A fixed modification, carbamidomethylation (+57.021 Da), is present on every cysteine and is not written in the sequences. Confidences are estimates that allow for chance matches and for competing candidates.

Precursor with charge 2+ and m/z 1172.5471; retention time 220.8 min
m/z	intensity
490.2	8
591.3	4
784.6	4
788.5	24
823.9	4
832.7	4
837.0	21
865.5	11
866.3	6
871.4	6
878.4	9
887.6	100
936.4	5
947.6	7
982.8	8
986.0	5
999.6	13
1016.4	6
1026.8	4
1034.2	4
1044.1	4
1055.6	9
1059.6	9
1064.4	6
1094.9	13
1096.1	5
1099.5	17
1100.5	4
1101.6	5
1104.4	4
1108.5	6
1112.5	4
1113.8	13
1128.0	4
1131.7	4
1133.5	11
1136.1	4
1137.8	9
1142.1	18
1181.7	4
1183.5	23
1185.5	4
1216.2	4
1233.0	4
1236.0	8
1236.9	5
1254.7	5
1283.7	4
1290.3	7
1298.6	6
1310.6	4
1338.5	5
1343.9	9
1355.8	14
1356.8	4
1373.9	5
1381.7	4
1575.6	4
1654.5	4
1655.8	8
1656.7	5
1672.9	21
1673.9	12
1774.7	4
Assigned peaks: y7 999.6 | y8 1112.5 | y9 1183.5 | y10 1298.6 | y11 1355.8 | y13++ 788.5 | y14 1672.9 | y14++ 837.0 | y15++ 887.6 | y18++ 1044.1 | y19++ 1094.9 | b19++ 1099.5 | y14-NH3 1655.8 | y11 isotope 1356.8 | y14-NH3 isotope 1656.7 | y14 isotope 1673.9
Interpretation: (carb)-LTVVDTPGYGDAINCRDCFK
How sure: fairly high
Modified residues: carbamylation on the N-terminus | Calculated mass: 2343.0624 Da | Precursor error: +7.4 ppm | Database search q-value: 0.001 | Taxon: Homo sapiens | Order not shown by the fragments: V3-D5, G8-Y9, N14-F19

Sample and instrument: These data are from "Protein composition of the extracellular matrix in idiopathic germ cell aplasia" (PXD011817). The sample comes from Homo sapiens. The study asks which changes in the testicular extracellular matrix accompany idiopathic germ cell aplasia in infertile men. Decellularized ECM from testis tissue of 10 men with idiopathic non-obstructive azoospermia, split into positive sperm retrieval versus germ cell aplasia, was profiled by label-free proteomics in technical triplicate. Sample details: material: testis decellularized extracellular matrix; clinical group: idiopathic non-obstructive azoospermia; extract: urea/thiourea/CHAPS/Zwittergent solubilized ECM proteins, tryptic FASP digest. Cleavage enzyme: trypsin. Spectra were acquired on LTQ Orbitrap. Low-resolution MS/MS; allow 0.5 m/z on fragment masses.